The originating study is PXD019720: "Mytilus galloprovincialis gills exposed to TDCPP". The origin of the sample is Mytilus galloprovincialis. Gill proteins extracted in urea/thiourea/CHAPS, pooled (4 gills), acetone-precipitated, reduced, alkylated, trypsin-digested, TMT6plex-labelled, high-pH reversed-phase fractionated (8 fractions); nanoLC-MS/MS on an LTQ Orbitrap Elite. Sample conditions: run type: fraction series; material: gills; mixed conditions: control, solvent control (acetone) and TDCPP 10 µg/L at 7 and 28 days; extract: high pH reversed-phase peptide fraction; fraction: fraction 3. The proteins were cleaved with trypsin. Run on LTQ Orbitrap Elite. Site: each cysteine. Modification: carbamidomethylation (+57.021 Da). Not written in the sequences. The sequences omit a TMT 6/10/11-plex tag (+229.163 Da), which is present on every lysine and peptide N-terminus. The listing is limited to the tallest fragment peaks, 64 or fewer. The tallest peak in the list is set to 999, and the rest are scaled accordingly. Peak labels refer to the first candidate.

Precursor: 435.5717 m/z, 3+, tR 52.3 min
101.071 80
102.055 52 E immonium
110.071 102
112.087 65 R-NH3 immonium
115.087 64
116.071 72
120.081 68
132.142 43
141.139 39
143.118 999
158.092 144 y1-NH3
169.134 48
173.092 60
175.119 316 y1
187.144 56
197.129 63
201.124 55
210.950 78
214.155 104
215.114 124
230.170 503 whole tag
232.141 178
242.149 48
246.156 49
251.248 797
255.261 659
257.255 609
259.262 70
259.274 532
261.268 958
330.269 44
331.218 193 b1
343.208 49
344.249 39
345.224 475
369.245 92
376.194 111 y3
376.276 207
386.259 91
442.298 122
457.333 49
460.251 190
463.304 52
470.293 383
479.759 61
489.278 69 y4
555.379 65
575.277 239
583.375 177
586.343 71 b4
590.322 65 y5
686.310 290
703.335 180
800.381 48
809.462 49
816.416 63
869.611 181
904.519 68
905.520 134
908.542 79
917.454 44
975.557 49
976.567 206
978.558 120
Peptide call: TPTGETLSNR, good, 90%
Mods: only the fixed ones; Molecular formula: C51[13C]4H94N15[15N]O20; Precursor error: -0.2 ppm; Intensity explained: 14%; Cleavages seen: 6 of 9; Observed mass: 1303.693 Da; Order not shown by the fragments: P2-G4, S8-N9
Probably mixed in: RTLQDDIGR (3+, m/z 434.92): y2 232.141, y3 345.224, y4 460.251, y5 575.277, y6 703.335, y7 816.416